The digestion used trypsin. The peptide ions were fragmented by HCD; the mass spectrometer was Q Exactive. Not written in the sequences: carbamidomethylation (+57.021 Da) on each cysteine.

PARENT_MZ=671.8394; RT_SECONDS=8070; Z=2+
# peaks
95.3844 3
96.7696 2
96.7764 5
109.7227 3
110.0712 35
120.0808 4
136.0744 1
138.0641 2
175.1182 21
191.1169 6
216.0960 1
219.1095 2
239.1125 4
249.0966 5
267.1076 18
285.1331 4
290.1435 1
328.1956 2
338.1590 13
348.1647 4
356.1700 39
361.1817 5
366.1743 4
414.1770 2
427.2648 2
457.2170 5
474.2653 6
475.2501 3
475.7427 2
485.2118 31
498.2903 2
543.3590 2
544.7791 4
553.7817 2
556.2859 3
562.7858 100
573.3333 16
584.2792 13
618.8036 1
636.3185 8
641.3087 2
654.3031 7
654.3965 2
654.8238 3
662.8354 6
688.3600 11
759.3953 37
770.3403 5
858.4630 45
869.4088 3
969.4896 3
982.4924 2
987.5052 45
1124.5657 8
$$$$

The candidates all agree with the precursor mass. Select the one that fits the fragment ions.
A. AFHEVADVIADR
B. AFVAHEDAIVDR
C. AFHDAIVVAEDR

A
Matched b and y ion counts: 19 for A, 9 for B and 9 for C.

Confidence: 99%
Assigned peaks: y1 = 175.1182, y2 = 290.1435, y3 = 361.1817, y4 = 474.2653, y5 = 573.3333, y6 = 688.3600, y7 = 759.3953, y8 = 858.4630, y9 = 987.5052, y10 = 1124.5657, y10(2+) = 562.7858, y11(2+) = 636.3185, b2 = 219.1095, b3 = 356.1700, b4 = 485.2118, b5 = 584.2792, b7 = 770.3403, b8 = 869.4088, b9 = 982.4924, y9-H2O = 969.4896, y10-H2O(2+) = 553.7817, b3-H2O = 338.1590, a2 = 191.1169, a4 = 457.2170, a5 = 556.2859, prec-H2O(2+) = 662.8354, int HE-CO = 239.1125, int HE-H2O = 249.0966, int HE = 267.1076, int FH = 285.1331, int HEV-H2O = 348.1647, int HEV = 366.1743, int FHE = 414.1770, Imm-H = 110.0712, Imm-F = 120.0808